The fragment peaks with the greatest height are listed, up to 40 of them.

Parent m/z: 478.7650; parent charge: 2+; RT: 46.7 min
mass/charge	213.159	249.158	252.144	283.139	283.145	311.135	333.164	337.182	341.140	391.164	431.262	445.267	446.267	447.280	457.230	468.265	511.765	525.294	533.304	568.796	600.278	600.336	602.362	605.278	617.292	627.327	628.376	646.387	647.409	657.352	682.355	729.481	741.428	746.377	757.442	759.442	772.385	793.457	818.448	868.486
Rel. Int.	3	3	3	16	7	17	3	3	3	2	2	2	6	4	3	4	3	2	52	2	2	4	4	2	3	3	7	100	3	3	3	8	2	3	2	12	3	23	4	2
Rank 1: YFISGTIR 99%
Mods: none
Molecular formula: C45H69N11O12
Calculated monoisotopic mass: 955.5127 Da
Matched intensity: 64%
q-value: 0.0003
Ions assigned: {"y(4)": 446.267, "y(5)": 533.304, "y(6)": 646.387, "y(7)": 793.457, "b(2)": 311.135, "y(6)-H2O": 628.376, "a(2)": 283.145}

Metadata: Organism(s): Flavobacterium johnsoniae. Experimental condition: medium: CYE medium. Enzyme used for proteolysis: trypsin. MS/MS acquired on timsTOF Pro.